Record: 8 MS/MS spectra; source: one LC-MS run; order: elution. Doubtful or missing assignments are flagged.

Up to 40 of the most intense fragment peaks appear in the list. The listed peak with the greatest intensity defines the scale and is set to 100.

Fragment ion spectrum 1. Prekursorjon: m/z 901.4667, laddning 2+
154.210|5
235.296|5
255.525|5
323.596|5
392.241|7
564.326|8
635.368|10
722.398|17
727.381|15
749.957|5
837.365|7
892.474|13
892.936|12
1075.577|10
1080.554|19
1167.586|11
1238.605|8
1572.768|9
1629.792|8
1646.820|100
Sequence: [+304.2071]-SATASPQQPQAQQR
Reliability: 90%
Lower-ranked matches: none found
Ions assigned: 1080.554 [y9+]; 722.398 [b5+]; 727.381 [y6+]; 892.474 [parent-H2O++]; 1167.586 [y10+]; 635.368 [b4+]; 1075.577 [b8+]; 564.326 [b3+]; 1238.605 [y11+]; 392.241 [b1+]

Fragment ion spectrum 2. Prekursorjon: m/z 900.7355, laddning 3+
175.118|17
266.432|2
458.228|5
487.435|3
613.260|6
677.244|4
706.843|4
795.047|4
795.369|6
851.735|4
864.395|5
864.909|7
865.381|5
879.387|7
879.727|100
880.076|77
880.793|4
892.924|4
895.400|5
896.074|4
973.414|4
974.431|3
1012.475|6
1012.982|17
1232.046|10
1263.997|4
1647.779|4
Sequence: [+42.0106]-M[+15.9949]ESRDPAQPMSPGEATQSGARPADR
Reliability: 60%
Lower-ranked matches: anything else, 40%
Ions assigned: 175.118 [y1+]; 1012.475 [y20++]; 864.395 [y17++]; 458.228 [y4+]; 973.414 [b8+]; 677.244 [b5+]; 706.843 [y14++]

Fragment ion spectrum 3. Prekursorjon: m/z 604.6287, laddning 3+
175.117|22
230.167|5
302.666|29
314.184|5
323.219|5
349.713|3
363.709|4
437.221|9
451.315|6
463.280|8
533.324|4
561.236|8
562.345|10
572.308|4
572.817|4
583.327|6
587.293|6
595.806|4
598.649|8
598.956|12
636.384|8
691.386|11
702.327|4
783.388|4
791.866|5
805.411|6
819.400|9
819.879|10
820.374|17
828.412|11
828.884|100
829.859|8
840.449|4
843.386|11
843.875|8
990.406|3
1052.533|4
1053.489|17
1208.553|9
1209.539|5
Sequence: [+304.2071]-SAVENC[+57.0215]QDSWRR
Reliability: 90%
Lower-ranked matches: none found
Ions assigned: 302.666 [y4++]; 175.117 [y1+]; 598.956 [parent-NH3+++]; 691.386 [b4+]; 562.345 [b3+]; 1208.553 [b8+]; 561.236 [y8++]; 463.280 [b2+]; 587.293 [y4-NH3+]; 702.327 [y5-NH3+]; 990.406 [y7-NH3+]

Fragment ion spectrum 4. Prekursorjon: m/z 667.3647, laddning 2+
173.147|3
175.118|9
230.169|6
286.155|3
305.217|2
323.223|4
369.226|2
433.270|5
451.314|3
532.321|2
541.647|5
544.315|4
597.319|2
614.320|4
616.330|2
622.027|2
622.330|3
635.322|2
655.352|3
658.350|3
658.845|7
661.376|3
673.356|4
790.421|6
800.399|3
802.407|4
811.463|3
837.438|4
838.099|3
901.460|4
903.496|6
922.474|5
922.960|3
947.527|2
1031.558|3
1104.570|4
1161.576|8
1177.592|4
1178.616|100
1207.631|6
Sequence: [+304.2071]-QVEELQQR
Reliability: 99%
Lower-ranked matches: none found
Ions assigned: 175.118 [y1+]; 658.845 [parent-NH3++]; 790.421 [b4+]; 903.496 [b5+]; 433.270 [b1+]; 901.460 [y7+]; 544.315 [y4+]; 802.407 [y6+]; 673.356 [y5+]; 1031.558 [b6+]; 655.352 [y5-H2O+]; 661.376 [b3+]

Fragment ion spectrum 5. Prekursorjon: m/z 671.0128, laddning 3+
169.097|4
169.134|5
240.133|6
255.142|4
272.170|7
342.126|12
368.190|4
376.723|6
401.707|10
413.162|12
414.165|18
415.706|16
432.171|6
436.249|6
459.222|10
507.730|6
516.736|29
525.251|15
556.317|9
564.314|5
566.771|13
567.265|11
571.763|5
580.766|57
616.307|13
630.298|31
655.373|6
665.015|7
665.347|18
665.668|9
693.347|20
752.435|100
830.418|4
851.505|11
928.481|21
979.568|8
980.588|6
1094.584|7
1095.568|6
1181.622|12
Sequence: [+304.2071]-MQEHSDQVPVGNIPR
Reliability: 99%
Lower-ranked matches: none found
Ions assigned: 752.435 [y7+]; 580.766 [b7++]; 630.298 [b8++]; 516.736 [b6++]; 693.347 [b3+]; 665.347 [parent-NH3+++]; 415.706 [b4++]; 1181.622 [y11+]; 851.505 [y8+]; 459.222 [b5++]; 556.317 [y5+]; 979.568 [y9+]; 1094.584 [y10+]; 665.015 [parent-H2O+++]; 272.170 [y2+]; 436.249 [b1+]; 655.373 [y6+]; 507.730 [b6-H2O++]; 376.723 [y7++]; 564.314 [b2+]; 571.763 [b7-H2O++]; 255.142 [y2-NH3+]; 830.418 [b4+]; 368.190 [internal PVGN]

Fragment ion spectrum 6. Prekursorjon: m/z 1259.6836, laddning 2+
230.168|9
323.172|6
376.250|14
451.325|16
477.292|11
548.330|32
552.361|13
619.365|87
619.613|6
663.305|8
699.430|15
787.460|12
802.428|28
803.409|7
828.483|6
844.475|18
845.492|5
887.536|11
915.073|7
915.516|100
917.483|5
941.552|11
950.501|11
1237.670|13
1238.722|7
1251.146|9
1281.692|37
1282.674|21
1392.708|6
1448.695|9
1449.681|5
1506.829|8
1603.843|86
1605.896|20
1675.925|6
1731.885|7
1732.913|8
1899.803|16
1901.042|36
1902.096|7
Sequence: [+304.2071]-ATAAPAGAPPQPQDLEFTK[+304.2071]
Reliability: 99%
Lower-ranked matches: none found
Ions assigned: 915.516 [b8+]; 619.365 [b4+]; 1603.843 [y11+]; 1281.692 [y8+]; 548.330 [b3+]; 802.428 [y11++]; 844.475 [b7+]; 451.325 [y1+]; 699.430 [y3+]; 376.250 [b1+]; 552.361 [y2+]; 1237.670 [b11+]; 787.460 [b6+]; 941.552 [y5+]; 950.501 [y15++]; 477.292 [b2+]; 1251.146 [parent-NH3++]; 663.305 [internal PPQPQD]; 1731.885 [y13+]; 828.483 [y4+]; 1392.708 [y9-NH3+]

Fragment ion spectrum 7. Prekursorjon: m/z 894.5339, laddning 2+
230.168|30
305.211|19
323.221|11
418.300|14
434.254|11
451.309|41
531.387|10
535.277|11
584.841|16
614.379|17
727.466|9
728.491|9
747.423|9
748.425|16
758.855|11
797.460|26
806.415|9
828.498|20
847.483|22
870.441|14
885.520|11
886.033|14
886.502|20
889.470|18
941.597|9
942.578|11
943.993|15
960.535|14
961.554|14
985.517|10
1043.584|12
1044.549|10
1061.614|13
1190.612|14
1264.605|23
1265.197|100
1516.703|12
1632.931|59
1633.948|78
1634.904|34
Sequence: [+304.2071]-ETVNVITLYK[+304.2071]
Reliability: 90%
Lower-ranked matches: none found
Ions assigned: 847.483 [b5+]; 305.211 [cleaved tag]; 614.379 [y2+]; 886.033 [parent-NH3++]; 1061.614 [b7+]; 434.254 [b1+]; 941.597 [y5+]; 727.466 [y3+]

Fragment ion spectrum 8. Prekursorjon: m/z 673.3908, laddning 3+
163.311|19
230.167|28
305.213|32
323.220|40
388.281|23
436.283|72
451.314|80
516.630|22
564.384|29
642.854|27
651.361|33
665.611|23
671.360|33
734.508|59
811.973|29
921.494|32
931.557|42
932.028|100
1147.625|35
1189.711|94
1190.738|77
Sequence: [+304.2071]-SIDDGELLHGILK[+304.2071]
Reliability: 80%
Lower-ranked matches: [+304.2071]-SIDDGELLHGLLK[+304.2071], 10%
I/L variants: identical fragment masses.
Ions assigned, taking the likeliest candidate: 451.314 [y1+]; 436.283 [y5++]; 734.508 [y4+]; 1147.625 [b8+]; 671.360 [b10++]; 305.213 [cleaved tag]; 642.854 [b9++]

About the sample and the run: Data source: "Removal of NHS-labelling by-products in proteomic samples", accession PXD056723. The study covers Homo sapiens and Bos taurus. The sample: strain: Expi293; material: cell line tryptic peptides; treatment: Tris quench. The proteins underwent trypsin digestion. Acquired on Orbitrap Ascend with HCD.